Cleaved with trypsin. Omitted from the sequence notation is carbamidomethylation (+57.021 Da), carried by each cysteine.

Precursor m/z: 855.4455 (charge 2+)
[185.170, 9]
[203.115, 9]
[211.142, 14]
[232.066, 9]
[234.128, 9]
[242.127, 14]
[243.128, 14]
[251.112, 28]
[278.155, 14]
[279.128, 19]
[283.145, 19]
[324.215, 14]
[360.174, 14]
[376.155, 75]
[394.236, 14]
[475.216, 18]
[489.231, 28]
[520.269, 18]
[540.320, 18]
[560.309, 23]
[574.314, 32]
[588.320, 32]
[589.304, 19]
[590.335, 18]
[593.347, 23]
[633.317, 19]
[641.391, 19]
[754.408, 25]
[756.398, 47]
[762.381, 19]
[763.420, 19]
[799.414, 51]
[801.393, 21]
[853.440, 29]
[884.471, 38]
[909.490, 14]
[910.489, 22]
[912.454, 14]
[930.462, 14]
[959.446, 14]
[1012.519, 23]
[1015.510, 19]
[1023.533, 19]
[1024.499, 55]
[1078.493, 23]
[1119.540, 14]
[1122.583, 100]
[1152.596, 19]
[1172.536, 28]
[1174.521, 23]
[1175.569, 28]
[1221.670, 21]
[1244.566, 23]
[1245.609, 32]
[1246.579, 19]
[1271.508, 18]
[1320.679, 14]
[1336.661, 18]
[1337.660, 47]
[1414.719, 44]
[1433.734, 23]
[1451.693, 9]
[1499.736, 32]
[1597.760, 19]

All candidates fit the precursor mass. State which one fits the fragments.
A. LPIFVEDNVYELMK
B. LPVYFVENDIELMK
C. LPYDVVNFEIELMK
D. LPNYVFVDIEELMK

It's C: LPYDVVNFEIELMK.

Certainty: 0.99
Peak assignments:
- b2, 211.142
- y2, 278.155
- int PYDV, 475.216
- b4, 489.231
- y7, 909.490
- b8-H2O, 930.462
- y8, 1023.533
- y9, 1122.583
- y10, 1221.670
- y11, 1336.661
- b12-H2O, 1414.719
- y12, 1499.736